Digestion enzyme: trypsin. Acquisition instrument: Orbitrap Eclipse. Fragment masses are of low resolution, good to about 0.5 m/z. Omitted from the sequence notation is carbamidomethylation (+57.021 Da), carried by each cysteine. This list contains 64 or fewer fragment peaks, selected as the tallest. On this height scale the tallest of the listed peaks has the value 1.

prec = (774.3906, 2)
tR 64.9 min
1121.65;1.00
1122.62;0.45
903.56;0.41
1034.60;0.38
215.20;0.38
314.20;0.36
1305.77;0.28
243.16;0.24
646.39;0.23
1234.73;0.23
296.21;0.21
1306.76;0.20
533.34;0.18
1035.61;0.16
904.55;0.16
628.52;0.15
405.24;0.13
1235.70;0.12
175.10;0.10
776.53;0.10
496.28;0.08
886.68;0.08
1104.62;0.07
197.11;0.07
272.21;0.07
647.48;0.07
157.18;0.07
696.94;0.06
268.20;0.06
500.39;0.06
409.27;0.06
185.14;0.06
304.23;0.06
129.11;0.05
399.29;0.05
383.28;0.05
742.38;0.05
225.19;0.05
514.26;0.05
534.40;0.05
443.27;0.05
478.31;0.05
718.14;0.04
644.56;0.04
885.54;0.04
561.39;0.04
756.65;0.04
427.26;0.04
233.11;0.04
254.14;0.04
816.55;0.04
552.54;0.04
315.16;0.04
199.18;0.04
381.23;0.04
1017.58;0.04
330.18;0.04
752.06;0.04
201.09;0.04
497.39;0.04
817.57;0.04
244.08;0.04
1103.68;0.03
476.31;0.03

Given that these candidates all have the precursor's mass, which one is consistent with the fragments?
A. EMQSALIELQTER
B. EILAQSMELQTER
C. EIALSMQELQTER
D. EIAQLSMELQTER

C, sequence EIALSMQELQTER. b and y ions with a match: 7 for A, 11 for B, 15 for C and 10 for D.

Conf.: 99%
Explained peaks: 157.18: y1-H2O, 175.10: y1, 215.20: a2, 225.19: b2-H2O, 243.16: b2, 296.21: b3-H2O, 304.23: y2, 314.20: b3, 399.29: a4, 405.24: y3, 409.27: b4-H2O, 427.26: b4, 496.28: b5-H2O, 497.39: b5-H2O+i, 514.26: b5, 533.34: y4, 534.40: y4+i, 561.39: y9^2, 646.39: y5, 647.48: y5+i, 903.56: y7, 904.55: y7+i, 1017.58: y8-NH3, 1034.60: y8, 1035.61: y8+i, 1103.68: y9-H2O, 1104.62: y9-NH3, 1121.65: y9, 1122.62: y9+i, 1234.73: y10, 1235.70: y10+i, 1305.77: y11, 1306.76: y11+i